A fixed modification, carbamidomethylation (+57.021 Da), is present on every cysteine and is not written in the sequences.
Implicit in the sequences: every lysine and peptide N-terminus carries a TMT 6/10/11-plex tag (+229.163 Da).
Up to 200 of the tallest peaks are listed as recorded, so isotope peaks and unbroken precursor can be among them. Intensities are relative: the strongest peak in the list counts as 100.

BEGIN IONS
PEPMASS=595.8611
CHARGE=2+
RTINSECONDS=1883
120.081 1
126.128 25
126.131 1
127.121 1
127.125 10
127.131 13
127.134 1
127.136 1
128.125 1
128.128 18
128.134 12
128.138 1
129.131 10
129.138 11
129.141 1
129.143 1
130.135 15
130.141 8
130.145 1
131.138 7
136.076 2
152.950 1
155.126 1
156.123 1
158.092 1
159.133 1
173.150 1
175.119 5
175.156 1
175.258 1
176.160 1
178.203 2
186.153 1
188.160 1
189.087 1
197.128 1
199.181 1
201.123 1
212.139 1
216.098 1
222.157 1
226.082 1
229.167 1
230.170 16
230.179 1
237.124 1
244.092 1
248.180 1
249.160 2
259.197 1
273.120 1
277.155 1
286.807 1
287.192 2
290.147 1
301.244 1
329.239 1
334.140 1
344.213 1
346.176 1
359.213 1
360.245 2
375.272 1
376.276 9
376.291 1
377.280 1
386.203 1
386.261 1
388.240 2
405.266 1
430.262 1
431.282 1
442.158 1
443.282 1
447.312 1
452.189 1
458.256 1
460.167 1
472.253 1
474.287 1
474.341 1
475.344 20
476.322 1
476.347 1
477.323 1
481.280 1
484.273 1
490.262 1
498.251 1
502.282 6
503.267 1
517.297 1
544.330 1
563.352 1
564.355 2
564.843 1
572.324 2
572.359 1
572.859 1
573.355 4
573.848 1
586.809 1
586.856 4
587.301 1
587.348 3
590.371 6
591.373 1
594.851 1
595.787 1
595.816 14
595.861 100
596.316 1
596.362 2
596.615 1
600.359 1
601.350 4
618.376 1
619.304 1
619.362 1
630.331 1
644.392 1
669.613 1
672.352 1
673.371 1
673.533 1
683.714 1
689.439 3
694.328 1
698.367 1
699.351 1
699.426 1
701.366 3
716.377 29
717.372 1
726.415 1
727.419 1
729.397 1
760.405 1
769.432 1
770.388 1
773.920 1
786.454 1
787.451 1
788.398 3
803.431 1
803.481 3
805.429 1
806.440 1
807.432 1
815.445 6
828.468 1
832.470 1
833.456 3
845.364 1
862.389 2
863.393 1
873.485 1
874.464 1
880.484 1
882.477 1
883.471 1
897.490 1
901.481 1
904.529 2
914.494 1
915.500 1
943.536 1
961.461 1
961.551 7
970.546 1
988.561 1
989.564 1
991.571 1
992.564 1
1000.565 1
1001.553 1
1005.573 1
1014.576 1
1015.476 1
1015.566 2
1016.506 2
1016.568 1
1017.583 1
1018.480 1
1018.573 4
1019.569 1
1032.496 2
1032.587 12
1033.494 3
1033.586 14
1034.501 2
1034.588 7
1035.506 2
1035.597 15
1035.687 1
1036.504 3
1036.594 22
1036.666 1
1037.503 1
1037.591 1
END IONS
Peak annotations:
y1 +K: 376.276
y2 +V: 475.344
y3 +D: 590.371
y4 +V: 689.439
y5 +N: 803.481
y6 +T: 904.529
b1 +G: 287.192
b2 +T: 388.240
b3 +N: 502.282
b4 +V: 601.350
b5 +D: 716.377
b6 +V: 815.445
y3-18: 572.359
y5-17: 786.454
b3-18: 484.273
b5-18: 698.367
b5-17: 699.351
a1: 259.197
a2: 360.245
a3: 474.287
a4: 573.355
a6: 787.451
precursor-18^2+: 586.856
precursor-17^2+: 587.348
precursor^2+: 595.861
int TN: 216.098
cleaved tag: 230.170
reporter: 126.128
reporter: 126.131
reporter: 127.121
reporter: 127.125
reporter: 127.131
reporter: 127.134
reporter: 127.136
reporter: 128.125
reporter: 128.128
reporter: 128.134
reporter: 128.138
reporter: 129.131
reporter: 129.138
reporter: 129.141
reporter: 129.143
reporter: 130.135
reporter: 130.141
reporter: 130.145
reporter: 131.138
y1 iso1: 377.280
y2 iso1: 476.347
y3 iso1: 591.373
precursor^2+ iso1: 596.362
Assignment: GTNVDVK
Probability: 99%
Other contenders: none
Elemental formula: C46[13C]8H93N11[15N]2O16
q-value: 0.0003
Protein: AHNAK nucleoprotein (Ahnak, E9Q616)
Position in protein: 1931-1937
Organism: Mus musculus
Observed mass: 1189.708 Da
Likely interfering peptide: VNEESLDR/2 at m/z 595.81, with y1 175.119, y2 290.147, b2 443.282, y4 490.262, b3 572.324, y5 619.304, b4 701.366, b5 788.398, y7 862.389, b6 901.481, b7 1016.506

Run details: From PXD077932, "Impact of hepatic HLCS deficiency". Sample organism: Mus musculus. Recorded for this sample: run type: fraction series; material: liver; genotype: Hlcs floxed; time: 24 h fasted; tmt mix: eGFP-injected control and iCre-injected Hlcs liver knockout; fraction: 14. The digesting enzyme was trypsin. Acquired on Orbitrap Fusion Lumos with HCD.